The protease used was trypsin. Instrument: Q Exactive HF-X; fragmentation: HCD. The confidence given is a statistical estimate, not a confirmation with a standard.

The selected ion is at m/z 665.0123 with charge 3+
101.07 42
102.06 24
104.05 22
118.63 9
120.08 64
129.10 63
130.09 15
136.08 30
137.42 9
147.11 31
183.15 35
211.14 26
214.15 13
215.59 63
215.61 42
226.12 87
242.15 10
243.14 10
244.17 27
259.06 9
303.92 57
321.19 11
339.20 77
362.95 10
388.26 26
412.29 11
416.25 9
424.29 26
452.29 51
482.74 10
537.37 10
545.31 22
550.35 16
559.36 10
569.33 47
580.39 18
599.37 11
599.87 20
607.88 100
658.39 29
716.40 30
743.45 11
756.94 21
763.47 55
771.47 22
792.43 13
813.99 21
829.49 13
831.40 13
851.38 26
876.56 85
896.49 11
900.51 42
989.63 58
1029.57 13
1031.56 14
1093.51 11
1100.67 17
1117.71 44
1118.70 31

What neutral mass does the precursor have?
The neutral mass is 1992.015 Da, from (m/z − 1.00728) × 3.

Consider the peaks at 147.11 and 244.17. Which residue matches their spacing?
The gap equals 97.06 and corresponds to proline (P), which has a residue mass of 97.05.

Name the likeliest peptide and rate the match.
DSKYVEELEALFPDLPK
Match confidence: 99%

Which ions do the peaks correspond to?
147.11  y1
244.17  y2
569.33  y5
716.40  y6
829.49  y7
900.51  y8
1029.57  y9
851.38  b7
482.74  b8^2
1093.51  b9
129.10  y1-H2O
130.09  y1-NH3
102.06  E immonium
120.08  F immonium
136.08  Y immonium
Likely also present: LPQILVYLGALK, 2+, precursor 664.42. Ions: b2 211.14, b3 339.20, y4 388.26, b4 452.29, y8 876.56